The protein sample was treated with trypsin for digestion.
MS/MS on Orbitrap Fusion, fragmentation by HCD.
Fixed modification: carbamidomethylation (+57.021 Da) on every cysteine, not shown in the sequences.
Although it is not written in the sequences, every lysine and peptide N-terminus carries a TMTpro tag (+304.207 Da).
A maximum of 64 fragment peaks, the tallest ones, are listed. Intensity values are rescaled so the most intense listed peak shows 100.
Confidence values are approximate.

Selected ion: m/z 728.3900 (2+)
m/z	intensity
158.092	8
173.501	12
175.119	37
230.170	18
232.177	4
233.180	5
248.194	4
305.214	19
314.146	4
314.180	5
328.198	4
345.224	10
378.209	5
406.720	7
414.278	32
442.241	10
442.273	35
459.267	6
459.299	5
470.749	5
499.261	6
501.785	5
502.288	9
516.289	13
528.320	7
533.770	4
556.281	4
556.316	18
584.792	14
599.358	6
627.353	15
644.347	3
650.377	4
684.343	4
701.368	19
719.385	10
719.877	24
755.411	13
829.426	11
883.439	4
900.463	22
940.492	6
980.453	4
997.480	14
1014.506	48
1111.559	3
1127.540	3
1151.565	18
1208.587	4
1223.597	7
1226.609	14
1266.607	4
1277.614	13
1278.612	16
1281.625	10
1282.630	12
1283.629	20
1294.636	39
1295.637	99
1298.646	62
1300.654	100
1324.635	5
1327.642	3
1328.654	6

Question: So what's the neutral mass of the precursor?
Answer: 1454.765 Da, obtained as 2 × (m/z − 1.00728).

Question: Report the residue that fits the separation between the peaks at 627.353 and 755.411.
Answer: The gap amounts to 128.058; the matching residue is glutamine (Q) at residue mass 128.059.

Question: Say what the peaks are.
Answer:
175.119  y1 +R
345.224  y3 +GL
459.267  y4 +N
516.289  y5 +G
644.347  y6 +Q
701.368  y7 +G
829.426  y8 +Q
900.463  y9 +A
1014.506  y10 +N
442.273  b1 +H
556.316  b2 +N
627.353  b3 +A
755.411  b4 +Q
406.720  b5++ +G
940.492  b6 +Q
470.749  b6++
499.261  b7++ +G
1111.559  b8 +N
556.281  b8++
584.792  b9++ +G
158.092  y1-NH3
328.198  y3-NH3
442.241  y4-NH3
684.343  y7-NH3
883.439  y9-NH3
997.480  y10-NH3
414.278  a1
528.320  a2
599.358  a3
719.385  precursor-H2O++
719.877  precursor-NH3++
314.146  int NAQ
305.214  tag ion

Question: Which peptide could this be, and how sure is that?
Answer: HNAQGQGNGLR (confident)

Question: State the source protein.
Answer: Protein phosphatase 1A (Ppm1a, P20650), residues 13 to 23.